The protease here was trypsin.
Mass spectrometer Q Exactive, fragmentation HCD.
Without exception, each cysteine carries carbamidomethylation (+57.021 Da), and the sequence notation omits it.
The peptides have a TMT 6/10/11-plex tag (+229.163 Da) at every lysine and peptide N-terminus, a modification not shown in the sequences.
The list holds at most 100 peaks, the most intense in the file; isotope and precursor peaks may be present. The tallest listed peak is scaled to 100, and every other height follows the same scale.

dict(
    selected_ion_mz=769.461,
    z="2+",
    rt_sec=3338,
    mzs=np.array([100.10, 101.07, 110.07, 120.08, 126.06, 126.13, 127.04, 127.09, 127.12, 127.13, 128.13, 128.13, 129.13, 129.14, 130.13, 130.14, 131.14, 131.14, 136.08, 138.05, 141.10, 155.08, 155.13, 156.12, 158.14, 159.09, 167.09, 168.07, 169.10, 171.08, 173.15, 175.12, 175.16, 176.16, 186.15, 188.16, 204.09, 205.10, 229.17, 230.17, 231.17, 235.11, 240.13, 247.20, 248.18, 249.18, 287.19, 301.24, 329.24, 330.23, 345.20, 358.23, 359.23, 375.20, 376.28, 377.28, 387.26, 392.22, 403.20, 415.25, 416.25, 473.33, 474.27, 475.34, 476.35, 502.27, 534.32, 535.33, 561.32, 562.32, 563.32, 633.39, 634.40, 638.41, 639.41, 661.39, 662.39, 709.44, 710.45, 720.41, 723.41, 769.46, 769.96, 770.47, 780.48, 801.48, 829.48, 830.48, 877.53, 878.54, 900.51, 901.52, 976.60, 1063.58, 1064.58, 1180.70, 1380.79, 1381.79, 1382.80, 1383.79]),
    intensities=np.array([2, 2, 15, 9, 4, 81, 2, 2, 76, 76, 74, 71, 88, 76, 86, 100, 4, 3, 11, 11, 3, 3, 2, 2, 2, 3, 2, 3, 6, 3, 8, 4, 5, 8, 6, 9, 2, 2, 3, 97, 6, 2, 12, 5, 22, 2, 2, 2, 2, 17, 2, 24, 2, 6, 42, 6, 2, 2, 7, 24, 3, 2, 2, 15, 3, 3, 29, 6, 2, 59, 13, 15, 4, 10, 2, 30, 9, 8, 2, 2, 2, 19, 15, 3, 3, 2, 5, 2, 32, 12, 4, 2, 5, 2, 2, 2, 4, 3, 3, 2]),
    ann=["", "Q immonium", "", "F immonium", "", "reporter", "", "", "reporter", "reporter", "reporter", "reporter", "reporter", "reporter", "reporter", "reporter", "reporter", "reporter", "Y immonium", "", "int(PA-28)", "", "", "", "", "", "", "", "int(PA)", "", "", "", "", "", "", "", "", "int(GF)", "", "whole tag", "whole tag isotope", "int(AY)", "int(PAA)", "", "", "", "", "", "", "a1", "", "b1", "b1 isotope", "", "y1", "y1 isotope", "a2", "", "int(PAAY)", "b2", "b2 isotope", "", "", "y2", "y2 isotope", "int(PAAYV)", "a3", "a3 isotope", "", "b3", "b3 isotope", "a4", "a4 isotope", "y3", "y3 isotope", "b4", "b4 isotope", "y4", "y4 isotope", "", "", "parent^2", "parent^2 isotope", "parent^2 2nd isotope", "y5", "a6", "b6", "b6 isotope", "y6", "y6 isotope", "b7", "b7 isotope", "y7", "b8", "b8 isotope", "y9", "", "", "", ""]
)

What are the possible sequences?
QGFVPAAYVK
Probability: 0.99

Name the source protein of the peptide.
Spectrin alpha chain, non-erythrocytic 1 (SPTAN1, Q13813), residues 1013 to 1022.